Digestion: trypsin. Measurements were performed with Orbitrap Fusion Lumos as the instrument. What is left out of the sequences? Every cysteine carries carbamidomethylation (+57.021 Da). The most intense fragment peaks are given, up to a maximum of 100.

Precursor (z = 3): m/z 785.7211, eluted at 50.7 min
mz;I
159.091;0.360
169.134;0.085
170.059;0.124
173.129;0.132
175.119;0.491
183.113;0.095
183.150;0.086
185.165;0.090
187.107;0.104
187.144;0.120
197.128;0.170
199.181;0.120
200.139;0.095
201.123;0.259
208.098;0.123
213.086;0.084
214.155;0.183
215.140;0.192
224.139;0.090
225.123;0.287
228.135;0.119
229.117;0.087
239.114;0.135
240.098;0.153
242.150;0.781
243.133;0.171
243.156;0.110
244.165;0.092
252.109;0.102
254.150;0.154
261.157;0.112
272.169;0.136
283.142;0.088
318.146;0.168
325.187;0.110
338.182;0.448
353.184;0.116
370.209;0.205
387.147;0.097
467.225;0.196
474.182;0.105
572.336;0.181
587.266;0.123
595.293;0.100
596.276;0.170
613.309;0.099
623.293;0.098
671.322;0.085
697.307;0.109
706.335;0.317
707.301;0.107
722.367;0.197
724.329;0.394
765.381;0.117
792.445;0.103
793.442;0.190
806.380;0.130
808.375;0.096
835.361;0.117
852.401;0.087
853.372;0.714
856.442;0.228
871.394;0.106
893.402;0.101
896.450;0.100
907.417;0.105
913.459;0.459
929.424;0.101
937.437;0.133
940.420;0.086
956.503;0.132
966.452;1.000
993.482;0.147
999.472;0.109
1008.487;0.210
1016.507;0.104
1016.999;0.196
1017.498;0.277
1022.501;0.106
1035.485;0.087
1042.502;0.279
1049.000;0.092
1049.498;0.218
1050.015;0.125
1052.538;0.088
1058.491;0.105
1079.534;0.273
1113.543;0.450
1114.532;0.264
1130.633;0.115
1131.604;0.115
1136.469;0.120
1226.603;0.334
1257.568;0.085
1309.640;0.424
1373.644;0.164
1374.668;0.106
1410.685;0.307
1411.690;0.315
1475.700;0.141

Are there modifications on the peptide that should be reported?
Reportable modification: yes; oxidation on M9.

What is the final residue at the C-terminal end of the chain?
The residue is arginine (R).

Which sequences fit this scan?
{"LQQLFNHTM(ox)FILEQEEYR": "99%"}

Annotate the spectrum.
175.12 is y1, 338.18 is y2, 467.23 is y3, 596.28 is y4, 724.33 is y5, 853.37 is y6, 966.45 is y7, 1079.53 is y8, 1226.60 is y9, 1373.64 is y10, 806.38 is y12^2, 993.48 is y15^2, 242.15 is b2, 370.21 is b3, 707.30 is y5-NH3, 835.36 is y6-H2O, 1309.64 is y10-CH4SO, 1410.69 is y11-CH4SO, 1049.00 is y16-NH3^2, 224.14 is b2-H2O, 225.12 is b2-NH3, 353.18 is b3-NH3, 214.16 is a2, 1049.50 is y16-NH3^2 M+1, 1411.69 is y11-CH4SO M+1